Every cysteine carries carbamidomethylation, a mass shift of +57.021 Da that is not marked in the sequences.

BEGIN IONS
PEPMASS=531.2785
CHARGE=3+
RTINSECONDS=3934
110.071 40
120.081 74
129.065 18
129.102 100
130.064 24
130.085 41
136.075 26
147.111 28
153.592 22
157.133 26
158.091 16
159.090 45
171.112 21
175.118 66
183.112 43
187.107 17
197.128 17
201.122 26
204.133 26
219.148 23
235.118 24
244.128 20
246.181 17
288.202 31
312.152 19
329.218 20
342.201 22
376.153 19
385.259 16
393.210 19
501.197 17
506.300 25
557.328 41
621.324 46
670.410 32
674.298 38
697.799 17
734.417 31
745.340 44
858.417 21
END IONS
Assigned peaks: 147.111 = y1 | 246.181 = y2 | 393.210 = y3 | 506.300 = y4 | 621.324 = y5 | 734.417 = y6 | 244.128 = b2 | 674.298 = b6 | 745.340 = b7 | 858.417 = b8 | 129.102 = y1-H2O | 130.085 = y1-NH3 | 557.328 = y5-CH4SO | 670.410 = y6-CH4SO | 329.218 = a3 | 342.201 = int LLD | 376.153 = int DLM[Oxidation]
Peptide call: KDLSDDALLDLM[Oxidation]VK, firm
Calculated mass: 1590.8175 Da
Explained intensity: 46%
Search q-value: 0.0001
From protein: Arsenate reductase (arsC, A0A0K2GC24)
Protein positions: 74-87
Organism: Nitrospira moscoviensis
Stretches of unproven order: K1-D2, L3-D6

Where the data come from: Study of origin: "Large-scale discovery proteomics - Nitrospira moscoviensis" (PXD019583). The sample is from Nitrospira moscoviensis. Experimental condition: run type: fraction series; strain: M-1; genome: NZ_CP011801.1; material: cells; medium: NOB mineral salts medium with nitrite; setting: membrane bioreactor, steady state; extract: soluble protein fraction, high pH reversed-phase fractionated; fraction: high pH fraction 4. The enzyme used for digestion was trypsin. MS used: Q Exactive.